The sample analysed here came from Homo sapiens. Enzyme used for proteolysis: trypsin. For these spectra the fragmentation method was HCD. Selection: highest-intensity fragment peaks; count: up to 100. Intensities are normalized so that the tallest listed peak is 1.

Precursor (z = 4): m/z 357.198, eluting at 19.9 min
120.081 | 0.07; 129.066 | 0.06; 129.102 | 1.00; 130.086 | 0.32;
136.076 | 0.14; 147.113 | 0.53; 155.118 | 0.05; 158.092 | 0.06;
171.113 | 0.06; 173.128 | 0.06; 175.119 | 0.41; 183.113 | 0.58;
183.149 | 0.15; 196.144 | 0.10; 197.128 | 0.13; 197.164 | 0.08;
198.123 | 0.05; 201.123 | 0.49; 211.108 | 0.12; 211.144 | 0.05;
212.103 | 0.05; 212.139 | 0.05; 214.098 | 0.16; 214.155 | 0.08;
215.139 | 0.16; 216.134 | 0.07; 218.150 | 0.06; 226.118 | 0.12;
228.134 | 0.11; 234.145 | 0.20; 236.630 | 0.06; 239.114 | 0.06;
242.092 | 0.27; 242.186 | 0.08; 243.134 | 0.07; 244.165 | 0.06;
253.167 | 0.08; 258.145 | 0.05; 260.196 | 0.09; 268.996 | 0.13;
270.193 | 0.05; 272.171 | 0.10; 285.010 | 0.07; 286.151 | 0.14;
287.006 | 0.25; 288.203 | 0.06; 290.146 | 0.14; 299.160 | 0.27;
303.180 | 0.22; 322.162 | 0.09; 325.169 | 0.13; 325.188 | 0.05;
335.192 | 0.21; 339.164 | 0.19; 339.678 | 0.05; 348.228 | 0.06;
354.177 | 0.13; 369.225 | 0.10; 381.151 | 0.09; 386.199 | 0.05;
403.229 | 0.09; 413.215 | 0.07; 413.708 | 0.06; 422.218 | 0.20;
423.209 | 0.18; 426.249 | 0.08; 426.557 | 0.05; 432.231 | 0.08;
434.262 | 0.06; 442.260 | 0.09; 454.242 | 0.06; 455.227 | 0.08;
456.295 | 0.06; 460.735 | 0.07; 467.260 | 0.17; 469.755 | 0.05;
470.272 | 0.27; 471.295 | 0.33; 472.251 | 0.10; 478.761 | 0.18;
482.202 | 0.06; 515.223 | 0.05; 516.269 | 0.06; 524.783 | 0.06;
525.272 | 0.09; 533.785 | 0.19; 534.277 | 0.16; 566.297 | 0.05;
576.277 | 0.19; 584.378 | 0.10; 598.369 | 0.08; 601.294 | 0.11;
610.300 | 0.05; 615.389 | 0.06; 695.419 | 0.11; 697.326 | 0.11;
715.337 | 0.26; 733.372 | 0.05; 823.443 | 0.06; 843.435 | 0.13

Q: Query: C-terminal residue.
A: K, that is, lysine.

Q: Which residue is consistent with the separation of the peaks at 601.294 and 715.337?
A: Measured gap 114.043 versus residue mass 114.043: a match to asparagine (N).

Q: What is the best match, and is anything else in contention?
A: IEVQLKNEHTSK (confidence 99%)

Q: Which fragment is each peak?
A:
y1-18: 129.102
y1: 147.113
y1-17: 130.086
y6: 715.337
y3: 335.192
y7^2: 422.218
y2: 234.145
y9-18^2: 533.785
y8^2: 478.761
y9-17^2: 534.277
a2: 215.139
y7: 843.435
y6-18: 697.326
y5: 601.294
y4: 472.251
NEH internal: 381.151
y4-17: 455.227
y2-18: 216.134
b2: 243.134
y7-18^2: 413.215
NEHT internal: 482.202
y6^3: 239.114
y7-17^2: 413.708
y4^2: 236.630
y4-18: 454.242
y8-18^2: 469.755

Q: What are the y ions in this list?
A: y1, y2, y3, y4, y5, y6, y7 and y8.

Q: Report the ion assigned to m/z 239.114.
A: At m/z 239.114: y6^3, corresponding to the last 6 residues (NEHTSK), charge 3+.

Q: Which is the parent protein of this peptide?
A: Vitamin K-dependent protein S (PROS1, P07225), residues 359 to 370.